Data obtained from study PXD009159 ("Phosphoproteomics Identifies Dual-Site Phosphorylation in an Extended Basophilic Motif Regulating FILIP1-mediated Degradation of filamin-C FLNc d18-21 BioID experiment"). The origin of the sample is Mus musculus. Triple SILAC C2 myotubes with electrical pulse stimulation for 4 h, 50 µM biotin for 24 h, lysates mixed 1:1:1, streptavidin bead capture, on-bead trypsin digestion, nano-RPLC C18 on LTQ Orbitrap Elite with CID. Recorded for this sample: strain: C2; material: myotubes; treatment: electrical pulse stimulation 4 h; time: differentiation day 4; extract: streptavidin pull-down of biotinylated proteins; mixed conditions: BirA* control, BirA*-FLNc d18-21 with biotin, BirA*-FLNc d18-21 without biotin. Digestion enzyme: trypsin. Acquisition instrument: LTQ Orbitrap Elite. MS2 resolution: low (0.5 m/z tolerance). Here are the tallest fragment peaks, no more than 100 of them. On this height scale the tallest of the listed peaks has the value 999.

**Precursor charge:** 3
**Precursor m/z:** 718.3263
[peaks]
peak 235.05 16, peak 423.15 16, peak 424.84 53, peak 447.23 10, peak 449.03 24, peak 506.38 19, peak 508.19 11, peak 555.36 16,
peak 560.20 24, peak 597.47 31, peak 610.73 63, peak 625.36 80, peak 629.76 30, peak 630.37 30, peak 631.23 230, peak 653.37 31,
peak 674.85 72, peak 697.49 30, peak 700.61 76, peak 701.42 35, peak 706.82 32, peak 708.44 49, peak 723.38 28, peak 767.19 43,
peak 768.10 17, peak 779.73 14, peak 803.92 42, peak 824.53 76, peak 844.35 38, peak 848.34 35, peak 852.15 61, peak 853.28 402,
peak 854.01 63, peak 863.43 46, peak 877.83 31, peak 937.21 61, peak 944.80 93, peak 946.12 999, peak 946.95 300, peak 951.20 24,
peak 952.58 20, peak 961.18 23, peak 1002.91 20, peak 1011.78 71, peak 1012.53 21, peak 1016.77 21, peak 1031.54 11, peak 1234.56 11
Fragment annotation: 848.34: y(8)+ | 424.84: y(8)++ | 723.38: y(13)++ | 824.53: y(15)++ +SD | 853.28: y(16)++ +G | 946.12: y(17)++ +W | 631.23: y(17)+++ | 1011.78: y(18)++ +M | 449.03: b(3)+ +MMW | 708.44: b(6)+ +GSD | 653.37: b(11)++ | 625.36: y(17)-H2O+++ or y(17)-NH3+++
Candidate sequences:
#1 MMWGSDPYHAEPQQAATPK(+8) (confidence 99%)
Mods: a heavy SILAC label on K19; Chemical formula: C88[13C]6H137N23[15N]2O29S2; Monoisotopic mass: 2151.9597 Da; Precursor error: -1.2 ppm; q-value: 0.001; Protein: Protein PRRC2C (Prrc2c, Q3TLH4); Organism: Mus musculus; Measured neutral mass: 2151.957 Da; Residues the ladder does not order: S5-D6, P7-E11, P12-K19